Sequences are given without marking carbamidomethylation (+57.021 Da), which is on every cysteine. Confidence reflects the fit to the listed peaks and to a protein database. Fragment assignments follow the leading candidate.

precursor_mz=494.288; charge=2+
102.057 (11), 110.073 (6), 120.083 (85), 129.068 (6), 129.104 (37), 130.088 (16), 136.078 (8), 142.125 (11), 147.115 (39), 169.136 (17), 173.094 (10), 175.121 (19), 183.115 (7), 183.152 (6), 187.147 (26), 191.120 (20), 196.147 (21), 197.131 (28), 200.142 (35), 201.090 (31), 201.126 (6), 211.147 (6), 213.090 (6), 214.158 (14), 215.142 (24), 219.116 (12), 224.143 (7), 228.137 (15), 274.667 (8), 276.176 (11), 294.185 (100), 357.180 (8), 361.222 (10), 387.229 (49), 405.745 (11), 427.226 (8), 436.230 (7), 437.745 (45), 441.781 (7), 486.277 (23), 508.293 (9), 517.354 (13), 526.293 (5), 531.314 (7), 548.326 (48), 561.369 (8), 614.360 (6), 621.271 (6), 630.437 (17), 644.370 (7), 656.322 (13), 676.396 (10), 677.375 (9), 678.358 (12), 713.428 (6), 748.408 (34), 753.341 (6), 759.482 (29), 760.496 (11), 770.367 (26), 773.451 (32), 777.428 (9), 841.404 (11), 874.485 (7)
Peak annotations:
ion	m/z
y1 +K	147.115
y6	678.358
y7 +V	777.428
y8 +P	874.485
y8²⁺	437.745
b2 +LP	211.147
y1-H2O	129.104
y1-NH3	130.088
y6-CH4SO	614.360
y7-CH4SO	713.428
y8-CH4SO²⁺	405.745
a2	183.152
imm. E	102.057
First choice: LPVM(+15.99)AALEK, highly likely, 90%
Chemical formula: C44H78N10O13S
Bonds covered: 4 of 8
Observed mass: 986.561 Da
Order not shown by the fragments: M4-E8
Apparently also in the isolation window: LTPDTLVTK (2+), giving b2 215.142, b4 427.226, y5 561.369, y6 676.396, y7 773.451

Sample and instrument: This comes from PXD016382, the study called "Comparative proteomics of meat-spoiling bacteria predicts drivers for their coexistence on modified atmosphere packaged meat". The sample: material: bacterial cells; medium: meat simulation medium; time: exponential growth phase. Protein digestion was performed with trypsin. Instrument = Q Exactive HF-X; fragmentation = HCD.